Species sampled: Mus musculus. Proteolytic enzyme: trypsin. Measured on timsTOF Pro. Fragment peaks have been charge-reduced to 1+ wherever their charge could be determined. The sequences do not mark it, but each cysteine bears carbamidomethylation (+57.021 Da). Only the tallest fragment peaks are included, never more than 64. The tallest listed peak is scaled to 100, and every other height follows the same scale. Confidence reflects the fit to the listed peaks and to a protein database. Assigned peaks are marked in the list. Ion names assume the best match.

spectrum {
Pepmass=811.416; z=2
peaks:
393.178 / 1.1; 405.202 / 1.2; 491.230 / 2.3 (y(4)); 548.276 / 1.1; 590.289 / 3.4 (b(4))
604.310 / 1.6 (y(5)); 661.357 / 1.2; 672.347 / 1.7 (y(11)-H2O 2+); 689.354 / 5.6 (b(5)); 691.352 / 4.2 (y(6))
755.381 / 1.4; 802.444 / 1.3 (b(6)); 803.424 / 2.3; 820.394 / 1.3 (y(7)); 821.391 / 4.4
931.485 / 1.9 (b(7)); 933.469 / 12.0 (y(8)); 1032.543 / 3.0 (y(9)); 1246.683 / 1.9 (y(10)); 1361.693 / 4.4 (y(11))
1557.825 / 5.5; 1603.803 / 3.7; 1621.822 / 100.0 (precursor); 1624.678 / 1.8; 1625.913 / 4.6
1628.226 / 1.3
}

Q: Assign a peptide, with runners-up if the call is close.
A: LM[+15.9949]DK[+86.0368]VLESLSCPK
How sure: 0.90
Lower-ranked matches: none

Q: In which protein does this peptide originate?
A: GDH/6PGL endoplasmic bifunctional protein (H6pd, Q8CFX1), residues 73 to 85.

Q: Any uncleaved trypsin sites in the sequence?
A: Missed sites: 0.

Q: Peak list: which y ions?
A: y4, y5, y6, y7, y8, y9, y10 and y11.